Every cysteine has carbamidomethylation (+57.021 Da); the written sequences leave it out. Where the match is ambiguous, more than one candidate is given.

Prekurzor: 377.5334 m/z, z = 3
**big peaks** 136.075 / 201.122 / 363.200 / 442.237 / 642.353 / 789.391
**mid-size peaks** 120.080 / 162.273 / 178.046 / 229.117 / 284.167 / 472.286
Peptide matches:
- IDLM(ox)SISAHK (99%)
Modified residues: oxidation on M4
Formula: C48H83N13O16S
Monoisotopic mass: 1129.5801 Da
Mass error: -1.6 ppm
Share of listed intensity explained: 65%
Bond coverage: 5 of 9
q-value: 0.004
Protein match: cysteine desulfurase (nfs-1, O61741)
Species: Caenorhabditis elegans
Precursor neutral mass: 1129.578 Da
Identified fragments:
| m/z | ion |
|---|---|
| 284.167 | y2 |
| 442.237 | y4 |
| 642.353 | y6 |
| 789.391 | y7 |
| 229.117 | b2 |
| 201.122 | a2 |

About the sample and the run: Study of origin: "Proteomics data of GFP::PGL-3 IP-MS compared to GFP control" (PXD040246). Sample: Caenorhabditis elegans. Experimental condition: material: embryos; treatment: heat stress (26 °C); extract: GFP-Trap immunoprecipitation. Proteins were cut into peptides with trypsin. Fragmentation by HCD; spectra measured on Orbitrap Exploris 480.